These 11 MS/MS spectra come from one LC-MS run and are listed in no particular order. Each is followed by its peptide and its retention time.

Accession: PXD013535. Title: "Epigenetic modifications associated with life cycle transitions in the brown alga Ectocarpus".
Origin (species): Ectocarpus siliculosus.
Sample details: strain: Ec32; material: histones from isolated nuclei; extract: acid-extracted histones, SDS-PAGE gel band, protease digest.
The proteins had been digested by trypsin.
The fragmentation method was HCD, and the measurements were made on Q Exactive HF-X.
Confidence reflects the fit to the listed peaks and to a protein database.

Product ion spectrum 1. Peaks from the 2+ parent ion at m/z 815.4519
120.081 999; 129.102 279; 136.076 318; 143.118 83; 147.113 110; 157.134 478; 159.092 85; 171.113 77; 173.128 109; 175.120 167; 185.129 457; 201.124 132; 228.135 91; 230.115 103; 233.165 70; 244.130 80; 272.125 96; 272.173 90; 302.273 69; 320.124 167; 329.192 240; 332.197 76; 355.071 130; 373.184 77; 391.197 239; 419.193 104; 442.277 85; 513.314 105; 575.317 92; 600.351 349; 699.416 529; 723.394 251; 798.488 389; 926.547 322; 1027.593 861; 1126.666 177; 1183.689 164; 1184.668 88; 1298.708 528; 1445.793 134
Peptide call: ALFDGVTQVVSALGPR (99%)
Peak assignments: imm(F) = 120.081, y(10) = 1027.593, y(7) = 699.416, y(13) = 1298.708, a(2) = 157.134, b(2) = 185.129, y(8) = 798.488, y(6) = 600.351, y(9) = 926.547, y(14)^2 = 723.394, y(3) = 329.192, y(11) = 1126.666, y(1) = 175.120, int FDG = 320.124, y(12) = 1183.689, y(14) = 1445.793, int VT = 201.124, int VT-CO = 173.128, y(5) = 513.314, int FDGV = 419.193, int TQ = 230.115, int DGV = 272.125, int QV = 228.135, y(2) = 272.173, y(4) = 442.277, int LG-CO = 143.118, int LG = 171.113, b(3) = 332.197
RT (min): 90.4

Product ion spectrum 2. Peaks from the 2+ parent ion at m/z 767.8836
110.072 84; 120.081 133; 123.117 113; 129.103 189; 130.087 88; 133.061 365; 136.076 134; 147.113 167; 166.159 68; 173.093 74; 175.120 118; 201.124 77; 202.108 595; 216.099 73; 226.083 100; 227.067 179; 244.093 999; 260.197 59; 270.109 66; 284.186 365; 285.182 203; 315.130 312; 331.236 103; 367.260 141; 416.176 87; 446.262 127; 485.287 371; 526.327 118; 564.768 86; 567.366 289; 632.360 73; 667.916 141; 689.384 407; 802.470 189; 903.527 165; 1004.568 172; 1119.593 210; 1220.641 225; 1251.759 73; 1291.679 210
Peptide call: DQATDTTLGSVDALK (99%)
Peak assignments: b(2) = 244.093, y(7) = 689.384, b(3) = 315.130, y(12) = 1220.641, y(11) = 1119.593, y(13) = 1291.679, y(1)-H2O = 129.103, y(8) = 802.470, b(2)-NH3 = 227.067, y(10) = 1004.568, y(1) = 147.113, y(4) = 446.262, y(3) = 331.236, b(2)-H2O = 226.083, y(1)-NH3 = 130.087, b(4) = 416.176, int AT = 173.093, y(6) = 632.360, a(2) = 216.099, y(2) = 260.197
RT (min): 59.6

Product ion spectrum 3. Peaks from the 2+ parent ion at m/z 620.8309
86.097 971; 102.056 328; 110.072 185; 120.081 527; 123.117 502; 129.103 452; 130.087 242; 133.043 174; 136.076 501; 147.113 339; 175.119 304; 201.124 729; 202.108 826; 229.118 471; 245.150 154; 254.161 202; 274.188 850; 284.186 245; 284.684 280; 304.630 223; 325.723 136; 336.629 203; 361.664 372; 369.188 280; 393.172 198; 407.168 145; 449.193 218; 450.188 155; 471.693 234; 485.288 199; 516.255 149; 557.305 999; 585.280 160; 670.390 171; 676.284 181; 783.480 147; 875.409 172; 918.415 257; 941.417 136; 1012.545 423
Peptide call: VEGGDLIPADVR (99%)
Peak assignments: y(5) = 557.305, imm(L/I) = 86.097, y(2) = 274.188, a(2) = 201.124, b(2) = 229.118, y(10) = 1012.545, imm(E) = 102.056, y(1) = 175.119, y(6) = 670.390, y(7) = 783.480
RT (min): 56.0

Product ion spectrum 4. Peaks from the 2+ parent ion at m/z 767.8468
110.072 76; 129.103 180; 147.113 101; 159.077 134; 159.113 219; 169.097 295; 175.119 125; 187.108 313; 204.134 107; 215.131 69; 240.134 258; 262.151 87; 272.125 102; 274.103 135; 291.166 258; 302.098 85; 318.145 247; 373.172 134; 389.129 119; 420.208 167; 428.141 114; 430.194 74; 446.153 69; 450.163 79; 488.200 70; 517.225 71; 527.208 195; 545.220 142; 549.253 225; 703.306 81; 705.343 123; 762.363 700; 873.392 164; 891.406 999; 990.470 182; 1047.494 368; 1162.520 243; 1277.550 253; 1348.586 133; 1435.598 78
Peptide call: VSADDGVEGGVEESGK (99%)
Peak assignments: y(9) = 891.406, y(8) = 762.363, y(11) = 1047.494, b(2) = 187.108, b(2)-H2O = 169.097, b(3)-H2O = 240.134, y(3) = 291.166, y(13) = 1277.550, y(12) = 1162.520, y(5) = 549.253, a(2) = 159.113, b(6)-H2O = 527.208, y(10) = 990.470, y(1)-H2O = 129.103, y(4) = 420.208, y(9)-H2O = 873.392, b(6) = 545.220, int SAD = 274.103, int SA = 159.077, b(4) = 373.172, y(14) = 1348.586, y(7) = 705.343, int SADD = 389.129, y(2) = 204.134, int DGV = 272.125, y(1) = 147.113, int ADD = 302.098, a(6) = 517.225, b(5) = 488.200
RT (min): 33.5

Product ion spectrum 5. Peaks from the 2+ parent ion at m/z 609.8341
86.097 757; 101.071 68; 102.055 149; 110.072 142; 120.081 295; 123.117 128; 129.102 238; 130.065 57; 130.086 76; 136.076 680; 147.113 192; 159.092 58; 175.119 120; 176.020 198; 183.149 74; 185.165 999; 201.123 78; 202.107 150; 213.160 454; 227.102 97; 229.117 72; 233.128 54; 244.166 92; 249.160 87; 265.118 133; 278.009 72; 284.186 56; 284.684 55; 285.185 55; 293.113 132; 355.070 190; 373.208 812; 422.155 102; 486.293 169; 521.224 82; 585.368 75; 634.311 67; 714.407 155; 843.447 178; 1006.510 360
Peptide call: VLYEEVLPEK (99%)
Peak assignments: a(2) = 185.165, y(3) = 373.208, imm(L/I) = 86.097, imm(Y) = 136.076, b(2) = 213.160, y(8) = 1006.510, y(1)-H2O = 129.102, y(1) = 147.113, y(7) = 843.447, y(4) = 486.293, y(6) = 714.407, imm(E) = 102.055, int YE-CO = 265.118, int YE = 293.113, int YEE = 422.155, int PE = 227.102, int YEEV = 521.224, int EV-CO = 201.123, y(1)-NH3 = 130.086, int EV = 229.117, b(5) = 634.311
RT (min): 57.7

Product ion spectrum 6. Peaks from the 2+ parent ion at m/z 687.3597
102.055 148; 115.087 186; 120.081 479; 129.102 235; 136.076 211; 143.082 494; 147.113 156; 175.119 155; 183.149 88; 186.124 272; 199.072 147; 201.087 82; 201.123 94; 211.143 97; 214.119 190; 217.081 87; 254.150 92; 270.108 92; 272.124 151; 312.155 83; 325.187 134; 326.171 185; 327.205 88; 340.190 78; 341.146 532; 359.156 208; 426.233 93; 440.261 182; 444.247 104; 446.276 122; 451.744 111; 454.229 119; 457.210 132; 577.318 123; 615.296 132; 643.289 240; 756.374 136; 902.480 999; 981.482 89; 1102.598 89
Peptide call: AAESIPLDMWIK (99%)
Peak assignments: y(7) = 902.480, b(4)-H2O = 341.146, b(2) = 143.082, int PLDMW = 643.289, y(1)-H2O = 129.102, b(4) = 359.156, a(2) = 115.087, int PLD = 326.171, y(1) = 147.113, b(3) = 272.124, imm(E) = 102.055, int ES-H2O = 199.072, int PLDMWI = 756.374, int PLDM = 457.210, y(4) = 577.318, y(3) = 446.276, b(5)-H2O = 454.229, y(7)^2 = 451.744, int IP = 211.143, int SI = 201.123, y(9) = 1102.598, int IP-CO = 183.149, int ES = 217.081, int AE = 201.087
RT (min): 81.1

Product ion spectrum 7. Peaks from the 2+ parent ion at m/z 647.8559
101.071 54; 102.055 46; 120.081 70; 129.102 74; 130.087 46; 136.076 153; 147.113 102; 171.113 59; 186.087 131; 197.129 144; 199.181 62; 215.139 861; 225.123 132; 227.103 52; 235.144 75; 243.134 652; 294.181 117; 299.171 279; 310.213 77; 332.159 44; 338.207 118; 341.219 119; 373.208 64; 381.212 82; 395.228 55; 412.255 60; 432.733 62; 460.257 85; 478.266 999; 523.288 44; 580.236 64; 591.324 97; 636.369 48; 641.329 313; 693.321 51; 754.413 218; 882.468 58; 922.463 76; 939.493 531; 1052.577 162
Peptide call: ELIGQLYPSFK (99%)
Peak assignments: y(4) = 478.266, a(2) = 215.139, b(2) = 243.134, y(8) = 939.493, y(5) = 641.329, int IGQ = 299.171, y(6) = 754.413, y(9) = 1052.577, imm(Y) = 136.076, b(2)-H2O = 225.123, int GQ = 186.087, b(3)-H2O = 338.207, y(2) = 294.181, y(1) = 147.113, y(4)-H2O = 460.257, y(3) = 381.212, y(8)-NH3 = 922.463, y(1)-H2O = 129.102, imm(F) = 120.081, y(7)-H2O^2 = 432.733, int LIGQ = 412.255, int IG = 171.113, y(7) = 882.468, b(4)-H2O = 395.228, imm(Q) = 101.071, b(6)-H2O = 636.369, y(1)-NH3 = 130.087, a(1) = 102.055, b(5)-H2O = 523.288, int PSF = 332.159
RT (min): 72.0

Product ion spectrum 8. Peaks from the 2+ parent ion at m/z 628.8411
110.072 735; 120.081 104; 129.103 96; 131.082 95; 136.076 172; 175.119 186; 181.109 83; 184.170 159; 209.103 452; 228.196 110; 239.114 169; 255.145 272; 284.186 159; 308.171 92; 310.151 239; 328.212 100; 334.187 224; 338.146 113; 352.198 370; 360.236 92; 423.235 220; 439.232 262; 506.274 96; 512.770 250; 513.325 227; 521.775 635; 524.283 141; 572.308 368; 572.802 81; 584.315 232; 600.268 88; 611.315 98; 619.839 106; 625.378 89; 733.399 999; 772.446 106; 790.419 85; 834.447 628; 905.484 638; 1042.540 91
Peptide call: ITHATPAGVYAR (99%)
Peak assignments: y(7) = 733.399, imm(H) = 110.072, y(9) = 905.484, y(10)^2 = 521.775, y(8) = 834.447, int HA = 209.103, b(3) = 352.198, y(10)-H2O^2 = 512.770, int THA = 310.151, b(3)-H2O = 334.187, b(4) = 423.235, y(1) = 175.119, imm(Y) = 136.076, int TH = 239.114, b(5) = 524.283, precursor-H2O^2 = 619.839, y(10) = 1042.540, int HA-CO = 181.109
RT (min): 27.6

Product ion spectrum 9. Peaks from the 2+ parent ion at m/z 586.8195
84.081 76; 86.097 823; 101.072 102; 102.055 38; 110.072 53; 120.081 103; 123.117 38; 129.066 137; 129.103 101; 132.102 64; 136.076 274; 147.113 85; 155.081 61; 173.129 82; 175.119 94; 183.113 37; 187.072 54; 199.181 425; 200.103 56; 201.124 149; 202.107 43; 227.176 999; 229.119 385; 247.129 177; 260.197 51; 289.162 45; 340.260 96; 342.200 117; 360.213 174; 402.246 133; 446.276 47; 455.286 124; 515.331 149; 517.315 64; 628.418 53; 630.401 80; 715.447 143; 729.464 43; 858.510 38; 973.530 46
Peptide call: GAADEVLAWLK (99%)
Peak assignments: imm(L/I) = 86.097, b(2) = 129.066, a(2) = 101.072, y(1)-H2O = 129.103, y(1) = 147.113, y(5) = 630.401, imm(K-NH3) = 84.081, y(4) = 517.315, b(3) = 200.103, y(2) = 260.197, y(3) = 446.276, y(8) = 973.530, y(6) = 729.464, y(7) = 858.510, imm(E) = 102.055
RT (min): 86.3

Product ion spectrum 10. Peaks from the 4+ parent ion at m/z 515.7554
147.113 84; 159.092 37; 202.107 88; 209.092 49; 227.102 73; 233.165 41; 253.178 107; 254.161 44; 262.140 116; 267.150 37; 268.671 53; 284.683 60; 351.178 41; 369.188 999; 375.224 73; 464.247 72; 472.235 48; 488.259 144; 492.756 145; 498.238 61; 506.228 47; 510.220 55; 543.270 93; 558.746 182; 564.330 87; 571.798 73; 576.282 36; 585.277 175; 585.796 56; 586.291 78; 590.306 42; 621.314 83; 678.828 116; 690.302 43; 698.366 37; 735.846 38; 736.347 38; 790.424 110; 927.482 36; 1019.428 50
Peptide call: IRFFPEHGWADNTNLDK (99%)
Peak assignments: y(10)-NH3^2 = 558.746, b(8)^2 = 492.756, b(11)^2 = 678.828, y(2) = 262.140, b(6) = 790.424, b(4) = 564.330, y(1) = 147.113, b(10)^2 = 621.314, y(3) = 375.224, b(7)^2 = 464.247, b(9)^2 = 585.796, y(4)-NH3 = 472.235, b(12)^2 iso1 = 736.347, b(12)^2 = 735.846, imm(W) = 159.092, b(7) = 927.482
RT (min): 56.6

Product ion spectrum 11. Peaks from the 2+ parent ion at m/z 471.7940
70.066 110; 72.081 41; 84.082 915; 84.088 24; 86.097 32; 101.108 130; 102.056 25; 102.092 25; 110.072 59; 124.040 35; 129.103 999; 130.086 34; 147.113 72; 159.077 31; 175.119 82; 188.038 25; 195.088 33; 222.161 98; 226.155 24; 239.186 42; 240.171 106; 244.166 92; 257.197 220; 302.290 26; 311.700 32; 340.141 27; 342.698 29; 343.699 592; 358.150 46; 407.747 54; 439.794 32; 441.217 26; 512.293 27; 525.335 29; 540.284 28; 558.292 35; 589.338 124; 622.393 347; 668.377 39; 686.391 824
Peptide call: KKPPVM[Oxidation]VK (99%)
Peak assignments: y(1)-H2O = 129.103, imm(K-NH3) = 84.082, y(6) = 686.391, y(6)^2 = 343.699, y(6)-CH4SO = 622.393, b(2) = 257.197, a(1) = 101.108, y(5) = 589.338, imm(P) = 70.066, b(2)-NH3 = 240.171, y(1) = 147.113, y(7)^2 = 407.747, b(2)-H2O = 239.186, imm(V) = 72.081, y(1)-NH3 = 130.086, y(6)-CH4SO^2 = 311.700, precursor-CH4SO^2 = 439.794, int PPVM[Oxidation]V = 540.284, int PPVM[Oxidation] = 441.217, b(4)^2 = 226.155
RT (min): 17.6